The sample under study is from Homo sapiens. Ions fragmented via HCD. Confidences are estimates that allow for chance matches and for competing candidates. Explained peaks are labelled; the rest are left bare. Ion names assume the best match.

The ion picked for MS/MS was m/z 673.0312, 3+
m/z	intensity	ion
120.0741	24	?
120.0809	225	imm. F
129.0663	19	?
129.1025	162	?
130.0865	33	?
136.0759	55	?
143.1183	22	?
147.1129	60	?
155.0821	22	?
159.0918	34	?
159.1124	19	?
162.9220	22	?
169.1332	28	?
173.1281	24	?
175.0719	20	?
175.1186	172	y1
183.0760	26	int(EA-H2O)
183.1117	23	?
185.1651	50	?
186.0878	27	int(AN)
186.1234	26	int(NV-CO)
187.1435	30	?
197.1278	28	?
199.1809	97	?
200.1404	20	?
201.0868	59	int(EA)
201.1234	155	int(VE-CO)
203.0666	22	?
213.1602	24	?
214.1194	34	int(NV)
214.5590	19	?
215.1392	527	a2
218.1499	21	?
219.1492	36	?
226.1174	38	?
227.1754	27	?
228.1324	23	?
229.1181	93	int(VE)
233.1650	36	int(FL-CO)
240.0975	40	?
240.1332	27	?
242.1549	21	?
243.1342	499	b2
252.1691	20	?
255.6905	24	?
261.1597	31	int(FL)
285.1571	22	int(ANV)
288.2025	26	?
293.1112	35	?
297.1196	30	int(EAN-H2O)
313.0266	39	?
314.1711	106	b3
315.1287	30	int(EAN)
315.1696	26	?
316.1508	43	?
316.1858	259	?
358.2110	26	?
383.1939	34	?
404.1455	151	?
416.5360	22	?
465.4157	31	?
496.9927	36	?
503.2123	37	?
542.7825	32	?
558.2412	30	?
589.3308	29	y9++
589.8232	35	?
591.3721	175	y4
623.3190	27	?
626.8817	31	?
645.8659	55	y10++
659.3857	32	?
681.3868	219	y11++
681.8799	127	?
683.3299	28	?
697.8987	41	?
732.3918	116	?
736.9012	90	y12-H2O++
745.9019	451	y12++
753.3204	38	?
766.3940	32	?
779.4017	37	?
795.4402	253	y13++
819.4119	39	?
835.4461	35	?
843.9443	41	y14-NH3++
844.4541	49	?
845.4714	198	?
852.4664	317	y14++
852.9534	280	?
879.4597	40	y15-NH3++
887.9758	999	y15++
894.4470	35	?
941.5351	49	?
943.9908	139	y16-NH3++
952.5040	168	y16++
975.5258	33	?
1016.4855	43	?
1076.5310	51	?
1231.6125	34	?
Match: LEANVEALTQEIDFLRR (confident)
Mass error: +3.8 ppm | Protein: Putative keratin-87 protein (KRT87P, A6NCN2) | Taxon: Homo sapiens | Observed mass: 2016.072 Da | Order taken from the database: T9-D13, F14-R16